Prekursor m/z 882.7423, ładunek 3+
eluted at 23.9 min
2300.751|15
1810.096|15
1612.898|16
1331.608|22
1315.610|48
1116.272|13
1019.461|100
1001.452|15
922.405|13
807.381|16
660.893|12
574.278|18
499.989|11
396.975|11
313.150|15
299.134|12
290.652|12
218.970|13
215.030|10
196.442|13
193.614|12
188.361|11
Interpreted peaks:
y9 807.381
y10 +D 922.405
y11 +P 1019.461
y14 +PSQ 1331.608
b6 574.278
b13 1315.610
y11-H2O 1001.452
b4-H2O 299.134
internal PQS 313.150
Rank 1: GASTKEPQSNSLDPSQPDGTDSGTAAK
How sure: 60%
Precursor neutral mass: 2645.205 Da

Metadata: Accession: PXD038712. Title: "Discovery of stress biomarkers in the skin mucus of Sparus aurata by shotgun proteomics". Sample from Sparus aurata. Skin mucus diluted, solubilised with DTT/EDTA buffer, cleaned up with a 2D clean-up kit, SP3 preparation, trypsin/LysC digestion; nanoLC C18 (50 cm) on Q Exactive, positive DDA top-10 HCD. Recorded for this sample: material: skin mucus; treatment: hypoxia. Proteins were proteolysed with trypsin. Recorded on Q Exactive.